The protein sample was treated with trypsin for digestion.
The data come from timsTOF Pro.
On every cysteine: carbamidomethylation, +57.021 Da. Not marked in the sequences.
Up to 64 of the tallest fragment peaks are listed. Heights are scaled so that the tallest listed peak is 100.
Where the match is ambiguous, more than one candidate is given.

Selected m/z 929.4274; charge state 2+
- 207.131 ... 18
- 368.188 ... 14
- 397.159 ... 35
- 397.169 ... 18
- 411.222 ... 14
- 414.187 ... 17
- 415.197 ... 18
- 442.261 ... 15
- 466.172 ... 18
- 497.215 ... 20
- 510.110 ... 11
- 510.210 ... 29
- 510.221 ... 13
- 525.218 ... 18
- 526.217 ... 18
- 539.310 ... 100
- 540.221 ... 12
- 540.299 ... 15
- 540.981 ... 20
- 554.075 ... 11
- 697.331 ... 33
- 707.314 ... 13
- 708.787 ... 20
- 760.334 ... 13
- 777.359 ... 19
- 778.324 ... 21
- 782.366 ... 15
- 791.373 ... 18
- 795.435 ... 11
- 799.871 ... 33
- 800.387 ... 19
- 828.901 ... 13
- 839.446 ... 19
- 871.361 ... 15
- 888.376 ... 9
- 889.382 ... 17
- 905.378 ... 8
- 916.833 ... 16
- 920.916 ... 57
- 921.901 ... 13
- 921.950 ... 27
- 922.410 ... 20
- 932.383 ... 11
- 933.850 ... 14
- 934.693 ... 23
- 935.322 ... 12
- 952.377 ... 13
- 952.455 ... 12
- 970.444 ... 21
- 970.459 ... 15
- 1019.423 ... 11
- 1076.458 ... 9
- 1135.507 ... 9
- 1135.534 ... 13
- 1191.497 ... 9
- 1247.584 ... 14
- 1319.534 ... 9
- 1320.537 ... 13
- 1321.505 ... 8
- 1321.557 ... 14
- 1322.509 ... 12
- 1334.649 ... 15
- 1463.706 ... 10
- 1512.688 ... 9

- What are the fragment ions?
  442.26 y4; 539.31 y5 +P; 970.46 y9; 799.87 y14²⁺; 397.17 b3 +CVH; 525.22 b4 +Q; 888.38 b7 +SLY; 1019.42 b8 +M; 510.22 b8²⁺; 1076.46 b9 +G; 1319.53 b11 +NE; 708.79 b12²⁺ +P; 952.46 y9-H2O; 791.37 y14-NH3²⁺; 707.31 b6-H2O; 871.36 b7-NH3; 920.92 precursor-NH3²⁺; 466.17 internal YMGN; 1320.54 b11+i

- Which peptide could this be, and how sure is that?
  CVHQSLYMGNEPPPTK
Reliability: very strong

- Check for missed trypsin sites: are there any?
  None present.

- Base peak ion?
  The peak at m/z 539.310 is y5: the last 5 residues (PPPTK), charge 1+.

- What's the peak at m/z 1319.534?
  The signal at m/z 1319.534 corresponds to b11, namely the first 11 residues (CVHQSLYMGNE), charge 1+.